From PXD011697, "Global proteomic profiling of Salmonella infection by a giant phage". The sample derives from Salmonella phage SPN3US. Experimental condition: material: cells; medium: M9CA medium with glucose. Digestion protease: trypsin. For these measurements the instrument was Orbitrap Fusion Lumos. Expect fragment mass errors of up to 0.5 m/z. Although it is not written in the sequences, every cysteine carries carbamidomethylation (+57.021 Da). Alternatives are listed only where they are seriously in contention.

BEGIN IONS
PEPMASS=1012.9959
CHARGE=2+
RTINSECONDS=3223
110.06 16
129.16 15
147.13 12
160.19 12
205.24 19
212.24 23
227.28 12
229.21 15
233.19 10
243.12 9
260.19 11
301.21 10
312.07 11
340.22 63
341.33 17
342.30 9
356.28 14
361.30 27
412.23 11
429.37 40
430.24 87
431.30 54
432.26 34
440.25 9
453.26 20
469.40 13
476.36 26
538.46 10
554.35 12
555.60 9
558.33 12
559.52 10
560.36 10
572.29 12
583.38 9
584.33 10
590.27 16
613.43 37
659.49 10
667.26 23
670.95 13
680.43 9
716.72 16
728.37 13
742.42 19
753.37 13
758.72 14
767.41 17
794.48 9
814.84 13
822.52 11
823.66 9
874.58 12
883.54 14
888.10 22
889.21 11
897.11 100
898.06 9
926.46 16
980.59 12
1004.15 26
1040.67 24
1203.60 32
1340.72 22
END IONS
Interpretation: MTPNQLHYNALEHDTLK
P(correct): 99%
Competing matches: none
Mods: none
Molecular formula: C88H137N25O28S
Monoisotopic mass: 2023.9786 Da
Share of listed intensity explained: 38%
Source protein: Uncharacterized protein (SPN3US_0028, G5DEC1)
Residues the ladder does not order: M1-T2, P3-Q5, A10-L11
Fragment ions:
147.13 → y1
260.19 → y2
361.30 → y3
476.36 → y4
613.43 → y5
742.42 → y6
926.46 → y8
1040.67 → y9
1203.60 → y10
1340.72 → y11
670.95 → y11++
897.11 → y15++
233.19 → b2
572.29 → b5
822.52 → b7
129.16 → y1-H2O
554.35 → b5-H2O
205.24 → a2
794.48 → a7
1004.15 → prec-H2O++
110.06 → immonium H